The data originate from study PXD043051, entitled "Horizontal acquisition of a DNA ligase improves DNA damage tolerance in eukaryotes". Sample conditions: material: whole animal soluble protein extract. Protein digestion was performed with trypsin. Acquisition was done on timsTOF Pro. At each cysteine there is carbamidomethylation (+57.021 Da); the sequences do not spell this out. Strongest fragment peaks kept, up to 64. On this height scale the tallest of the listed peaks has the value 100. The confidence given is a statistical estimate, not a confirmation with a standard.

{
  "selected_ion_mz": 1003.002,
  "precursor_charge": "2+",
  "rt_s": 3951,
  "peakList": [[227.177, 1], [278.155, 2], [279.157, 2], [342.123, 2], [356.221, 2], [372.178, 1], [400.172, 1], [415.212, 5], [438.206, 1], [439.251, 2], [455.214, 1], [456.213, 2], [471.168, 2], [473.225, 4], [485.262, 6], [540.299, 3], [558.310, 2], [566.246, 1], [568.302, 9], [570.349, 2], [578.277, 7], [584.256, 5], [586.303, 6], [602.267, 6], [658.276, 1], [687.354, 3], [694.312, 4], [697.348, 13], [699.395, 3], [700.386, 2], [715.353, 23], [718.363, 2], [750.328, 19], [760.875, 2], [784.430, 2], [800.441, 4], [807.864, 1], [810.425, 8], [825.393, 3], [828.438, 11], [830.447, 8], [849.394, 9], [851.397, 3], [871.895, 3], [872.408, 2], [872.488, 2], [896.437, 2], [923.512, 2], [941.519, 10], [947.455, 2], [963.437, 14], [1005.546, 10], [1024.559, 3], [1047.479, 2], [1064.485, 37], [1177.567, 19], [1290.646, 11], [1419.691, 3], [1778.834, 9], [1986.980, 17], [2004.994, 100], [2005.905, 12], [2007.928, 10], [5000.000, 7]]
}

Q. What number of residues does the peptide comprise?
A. Peptide length = 17 residues.

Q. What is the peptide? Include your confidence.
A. ILEETEIITNVGDYHMK - near certain

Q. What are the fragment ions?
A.
227.177 b2
278.155 y2
356.221 b3
372.178 internal LEE
415.212 y3
473.225 internal LEET
485.262 b4
568.302 b5-18
578.277 y4
586.303 b5
687.354 a6
697.348 b6-18
715.353 b6
750.328 y6
760.875 y13^2+
800.441 a7
810.425 b7-18
825.393 y14^2+
828.438 b7
849.394 y7
923.512 b8-18
941.519 b8
963.437 y8
1024.559 b9-18
1064.485 y9
1177.567 y10
1290.646 y11
1419.691 y12
1778.834 y15
2004.994 p